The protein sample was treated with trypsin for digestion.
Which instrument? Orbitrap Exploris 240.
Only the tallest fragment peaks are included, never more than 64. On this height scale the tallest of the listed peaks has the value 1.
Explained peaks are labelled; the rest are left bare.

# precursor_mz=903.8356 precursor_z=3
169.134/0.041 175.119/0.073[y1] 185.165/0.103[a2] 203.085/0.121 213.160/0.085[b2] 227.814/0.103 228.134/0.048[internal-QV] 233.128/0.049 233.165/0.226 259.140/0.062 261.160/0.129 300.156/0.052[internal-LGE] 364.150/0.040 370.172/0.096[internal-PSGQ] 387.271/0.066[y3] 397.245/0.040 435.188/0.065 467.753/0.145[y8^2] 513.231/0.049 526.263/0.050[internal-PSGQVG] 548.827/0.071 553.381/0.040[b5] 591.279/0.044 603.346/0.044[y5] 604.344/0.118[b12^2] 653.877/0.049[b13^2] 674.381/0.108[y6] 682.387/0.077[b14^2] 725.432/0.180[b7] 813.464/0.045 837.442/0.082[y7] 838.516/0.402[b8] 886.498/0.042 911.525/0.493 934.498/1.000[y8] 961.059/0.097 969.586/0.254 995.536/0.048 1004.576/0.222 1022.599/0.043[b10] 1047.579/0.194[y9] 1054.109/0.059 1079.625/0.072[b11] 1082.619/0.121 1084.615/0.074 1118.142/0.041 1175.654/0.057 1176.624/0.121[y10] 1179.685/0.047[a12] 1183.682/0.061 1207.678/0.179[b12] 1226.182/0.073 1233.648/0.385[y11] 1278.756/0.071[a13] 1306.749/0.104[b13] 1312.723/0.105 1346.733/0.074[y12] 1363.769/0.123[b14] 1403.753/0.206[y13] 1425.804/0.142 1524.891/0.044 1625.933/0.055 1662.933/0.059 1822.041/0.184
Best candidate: IVALRGDLPSGQVGLGELPYATDLVR
Conf.: near certain
Modified residues: none
Molecular formula: C121H201N33O37
Calculated monoisotopic mass: 2708.4861 Da
Precursor mass error: -0.4 ppm
Intensity explained: 57%
Bonds covered: 18 of 25
Residues the ladder does not order: I1-V2, A3-R5, G6-D7, P9-S10, T22-D23, L24-V25